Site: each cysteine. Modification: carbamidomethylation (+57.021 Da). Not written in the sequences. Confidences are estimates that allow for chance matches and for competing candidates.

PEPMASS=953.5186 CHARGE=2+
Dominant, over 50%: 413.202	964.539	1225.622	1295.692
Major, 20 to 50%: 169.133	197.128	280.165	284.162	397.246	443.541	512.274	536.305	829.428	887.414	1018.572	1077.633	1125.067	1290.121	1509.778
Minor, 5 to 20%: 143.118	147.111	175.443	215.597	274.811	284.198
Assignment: VPSLDVSMIDLSLFLEK
How sure: 0.99
Calculated monoisotopic mass: 1905.0169 Da
Precursor error: +3.0 ppm
Matched intensity: 63%
Source protein: Glyceraldehyde-3-phosphate dehydrogenase (gapA, P55971)
Location: 234-250
Identified fragments: 147.111 y1, 169.133 a2, 197.128 b2, 284.162 b3, 397.246 b4, 413.202 PSLD internal, 512.274 b5, 536.305 y4, 829.428 b8, 964.539 y8, 1077.633 y9, 1295.692 y11, 1509.778 y13

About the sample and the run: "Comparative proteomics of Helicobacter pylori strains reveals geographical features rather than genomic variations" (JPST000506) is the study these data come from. Sample details: organism: Helicobacter pylori. enzyme=trypsin.